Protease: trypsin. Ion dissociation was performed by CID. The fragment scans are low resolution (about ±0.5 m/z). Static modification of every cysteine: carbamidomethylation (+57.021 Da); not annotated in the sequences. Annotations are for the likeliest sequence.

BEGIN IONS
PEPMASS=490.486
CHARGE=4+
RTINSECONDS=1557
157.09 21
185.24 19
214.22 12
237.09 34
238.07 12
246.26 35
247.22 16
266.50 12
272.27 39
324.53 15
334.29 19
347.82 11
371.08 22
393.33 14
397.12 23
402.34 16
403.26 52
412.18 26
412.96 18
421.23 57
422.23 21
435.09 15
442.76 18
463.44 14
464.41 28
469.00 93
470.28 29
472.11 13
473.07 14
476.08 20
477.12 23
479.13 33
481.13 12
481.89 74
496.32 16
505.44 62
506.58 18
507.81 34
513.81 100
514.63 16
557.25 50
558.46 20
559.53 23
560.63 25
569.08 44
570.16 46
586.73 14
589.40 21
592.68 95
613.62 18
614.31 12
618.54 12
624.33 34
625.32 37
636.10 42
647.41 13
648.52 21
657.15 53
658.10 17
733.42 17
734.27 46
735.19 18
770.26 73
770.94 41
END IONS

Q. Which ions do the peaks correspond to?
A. 157.09 a2 or y1-H2O, 185.24 b2, 272.27 y2, 347.82 y6++, 371.08 y3, 421.23 b4, 422.23 b4 13C, 470.28 y4, 505.44 y9++, 513.81 y14+++, 557.25 y5, 569.08 b11++, 570.16 y10++, 613.62 y11++, 647.41 b6, 657.15 y12++, 734.27 b7, 735.19 b7 13C, 770.26 y14++

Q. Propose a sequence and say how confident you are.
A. SPVHPESSEGEEHSVVPR
Probability: 99%
Not ruled out: nothing close

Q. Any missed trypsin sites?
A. No.

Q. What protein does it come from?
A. Filaggrin-2 (Flg2, Q2VIS4), residues 968 to 985.